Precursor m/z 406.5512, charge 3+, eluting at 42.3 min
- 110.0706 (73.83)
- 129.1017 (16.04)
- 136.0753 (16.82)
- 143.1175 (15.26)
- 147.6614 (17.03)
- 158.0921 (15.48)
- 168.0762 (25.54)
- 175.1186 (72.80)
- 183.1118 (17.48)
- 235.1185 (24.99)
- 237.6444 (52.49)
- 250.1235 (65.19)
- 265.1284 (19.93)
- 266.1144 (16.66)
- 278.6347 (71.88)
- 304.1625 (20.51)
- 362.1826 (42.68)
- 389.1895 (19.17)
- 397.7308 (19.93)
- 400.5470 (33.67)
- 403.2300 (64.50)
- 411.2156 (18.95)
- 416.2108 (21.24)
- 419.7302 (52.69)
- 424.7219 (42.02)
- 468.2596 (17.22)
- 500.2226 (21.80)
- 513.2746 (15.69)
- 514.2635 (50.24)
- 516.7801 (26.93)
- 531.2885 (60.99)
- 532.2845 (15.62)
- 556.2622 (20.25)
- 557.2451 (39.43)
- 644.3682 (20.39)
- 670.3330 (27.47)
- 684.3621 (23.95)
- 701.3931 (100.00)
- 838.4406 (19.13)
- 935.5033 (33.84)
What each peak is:
* 175.12 = y_1 +R
* 304.16 = y_2 +E
* 403.23 = y_3 +V
* 531.29 = y_4 +Q
* 644.37 = y_5 +I
* 701.39 = y_6 +G
* 419.73 = y_7++ +H
* 935.50 = y_8 +P
* 468.26 = y_8++
* 516.78 = y_9++ +P
* 513.27 = y_4-H2O
* 514.26 = y_4-NH3
* 684.36 = y_6-NH3
* 411.22 = y_7-NH3++
* 168.08 = b_2-H2O
* 265.13 = b_3-H2O
* 266.11 = b_3-NH3
* 362.18 = b_4-H2O
* 500.22 = b_5-NH3
* 250.12 = b_5-H2O++
* 556.26 = b_6-H2O
* 557.25 = b_6-NH3
* 278.63 = b_6-H2O++
* 670.33 = b_7-NH3
* 158.09 = a_2
* 400.55 = p-H2O+++
* 235.12 = internal-PH
* 389.19 = internal-GPPH
* 110.07 = imm H
Candidate sequences:
* QGPPHGIQVER (prob. 0.99)
Mods: none
Monoisotopic mass: 1216.6313 Da
Error: +0.4 ppm
Explained intensity: 81%
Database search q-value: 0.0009
Observed mass: 1216.632 Da
Termini: one end was not made by the enzyme
Order taken from the database: Q1-G2

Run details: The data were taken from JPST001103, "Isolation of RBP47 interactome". The sample originates from Arabidopsis thaliana. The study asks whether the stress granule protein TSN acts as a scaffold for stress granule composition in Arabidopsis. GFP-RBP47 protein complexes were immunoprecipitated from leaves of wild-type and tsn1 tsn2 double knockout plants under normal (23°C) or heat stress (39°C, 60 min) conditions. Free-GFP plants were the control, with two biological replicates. Digestion protease: trypsin. MS instrument: LTQ Orbitrap.